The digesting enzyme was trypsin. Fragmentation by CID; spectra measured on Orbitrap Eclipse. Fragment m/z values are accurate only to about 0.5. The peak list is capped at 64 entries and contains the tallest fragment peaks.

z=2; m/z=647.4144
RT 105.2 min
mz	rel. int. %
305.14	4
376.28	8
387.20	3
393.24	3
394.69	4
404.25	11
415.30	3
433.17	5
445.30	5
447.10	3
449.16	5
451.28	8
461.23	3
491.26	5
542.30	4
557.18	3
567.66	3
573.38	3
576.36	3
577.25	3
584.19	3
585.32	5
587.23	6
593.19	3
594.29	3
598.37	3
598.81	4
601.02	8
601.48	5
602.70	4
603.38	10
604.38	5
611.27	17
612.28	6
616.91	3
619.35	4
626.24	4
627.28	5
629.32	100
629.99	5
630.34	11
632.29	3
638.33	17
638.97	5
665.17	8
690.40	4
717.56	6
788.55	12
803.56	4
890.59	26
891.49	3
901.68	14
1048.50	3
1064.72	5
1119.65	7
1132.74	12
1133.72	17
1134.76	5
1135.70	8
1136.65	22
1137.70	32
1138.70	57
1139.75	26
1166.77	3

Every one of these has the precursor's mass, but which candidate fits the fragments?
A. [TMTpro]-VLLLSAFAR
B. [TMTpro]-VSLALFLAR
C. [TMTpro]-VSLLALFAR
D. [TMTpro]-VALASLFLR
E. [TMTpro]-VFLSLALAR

Result: C, [TMTpro]-VSLLALFAR. Match counts for b and y ions: 8 for A, 11 for B, 14 for C, 4 for D and 6 for E.

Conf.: confident
Assigned peaks:
376.28: a1
393.24: y3
404.25: b1
491.26: b2
576.36: a3
638.33: prec-H2O²⁺
690.40: y6
717.56: b4
788.55: b5
803.56: y7
890.59: y8
891.49: y8 isotope
901.68: b6
1119.65: b8